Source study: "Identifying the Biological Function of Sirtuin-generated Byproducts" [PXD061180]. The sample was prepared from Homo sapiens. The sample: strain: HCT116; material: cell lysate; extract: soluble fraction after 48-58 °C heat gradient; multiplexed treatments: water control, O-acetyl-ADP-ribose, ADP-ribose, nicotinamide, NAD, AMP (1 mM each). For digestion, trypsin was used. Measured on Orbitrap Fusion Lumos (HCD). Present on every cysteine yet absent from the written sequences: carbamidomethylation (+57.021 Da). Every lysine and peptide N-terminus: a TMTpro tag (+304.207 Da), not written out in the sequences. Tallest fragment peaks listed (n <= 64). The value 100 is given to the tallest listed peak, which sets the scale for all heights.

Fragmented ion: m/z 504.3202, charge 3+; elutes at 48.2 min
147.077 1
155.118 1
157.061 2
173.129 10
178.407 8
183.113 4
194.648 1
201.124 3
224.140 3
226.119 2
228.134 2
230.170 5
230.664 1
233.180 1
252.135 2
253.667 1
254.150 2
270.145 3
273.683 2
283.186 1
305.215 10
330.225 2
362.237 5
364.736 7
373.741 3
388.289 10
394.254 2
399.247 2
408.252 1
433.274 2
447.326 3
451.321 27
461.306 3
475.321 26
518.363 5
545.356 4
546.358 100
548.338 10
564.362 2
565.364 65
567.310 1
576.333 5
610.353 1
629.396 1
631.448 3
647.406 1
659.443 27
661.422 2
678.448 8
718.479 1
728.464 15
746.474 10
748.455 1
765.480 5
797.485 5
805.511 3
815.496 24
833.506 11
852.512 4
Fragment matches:
451.32	y1 +K
565.36	y2 +N
283.19	y2 2+
678.45	y3 +L
765.48	y4 +S
852.51	y5 +S
362.24	b1 +G
475.32	b2 +L
546.36	b3 +A
659.44	b4 +L
746.47	b5 +S
833.51	b6 +S
548.34	y2-NH3
661.42	y3-NH3
748.46	y4-NH3
728.46	b5-H2O
815.50	b6-H2O
447.33	a2
518.36	a3
631.45	a4
718.48	a5
805.51	a6
173.13	LS-CO internal
183.11	LS-H2O internal
201.12	LS internal
228.13	LN internal
305.22	tag ion
Putative peptide: GLALSSLNK
Certainty: very high, 99%
Other contenders: none in contention
Elemental formula: C55[13C]14H121N13[15N]4O19
Calculated monoisotopic mass: 1509.9376 Da
Share of listed intensity explained: 81%
Cleavages seen: 8 of 8
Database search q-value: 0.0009
Cleavage: one end was not made by the enzyme